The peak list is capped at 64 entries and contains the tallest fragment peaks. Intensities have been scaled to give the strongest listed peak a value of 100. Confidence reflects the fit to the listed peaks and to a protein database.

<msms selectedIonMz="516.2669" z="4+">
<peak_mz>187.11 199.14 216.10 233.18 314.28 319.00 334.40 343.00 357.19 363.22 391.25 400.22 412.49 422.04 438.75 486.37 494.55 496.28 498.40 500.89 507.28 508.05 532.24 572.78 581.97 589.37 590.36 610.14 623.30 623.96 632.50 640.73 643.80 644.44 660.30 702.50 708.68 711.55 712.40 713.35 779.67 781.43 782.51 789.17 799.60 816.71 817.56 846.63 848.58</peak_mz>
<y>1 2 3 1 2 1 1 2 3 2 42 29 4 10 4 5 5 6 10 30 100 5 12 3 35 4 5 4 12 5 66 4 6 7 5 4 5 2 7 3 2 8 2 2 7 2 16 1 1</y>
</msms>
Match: YR[Label:13C(6)15N(4)]PHSDIIAVTPSEETAR[Label:13C(6)15N(4)]
Certainty: good, 85%
Next best: something unlisted (speculative, 15%)
PTMs: a heavy SILAC label on R2 and a heavy SILAC label on R18 | Calculated monoisotopic mass: 2061.0394 Da | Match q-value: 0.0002 | Protein match: Pyruvate kinase (pyk, Q99TG5) | Location: 391-408 | Protein's organism: Staphylococcus aureus | Precursor neutral mass: 2061.038 Da
Peak identities: y3 at 357.19, y7^2+ at 400.22, b11^3+ at 422.04, y4 at 486.37, b9^2+ at 532.24, b10^2+ at 581.97, b11-18^2+ or a5 at 623.30, b11^2+ at 632.50, y6 at 702.50, y7-18 at 781.43, y7-18 isotope at 782.51, b14^2+ at 789.17, y7 at 799.60

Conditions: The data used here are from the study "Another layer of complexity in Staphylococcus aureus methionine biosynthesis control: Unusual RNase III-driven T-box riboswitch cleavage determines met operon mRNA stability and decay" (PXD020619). The sample material stems from Staphylococcus aureus subsp. aureus str. Newman. Sample details: strain: Newman; material: cells; medium: chemically defined medium without methionine; treatment: methionine addition after methionine deprivation; dose: 10 mM methionine. Cleavage enzyme: trypsin. MS2 resolution: low (0.5 m/z tolerance).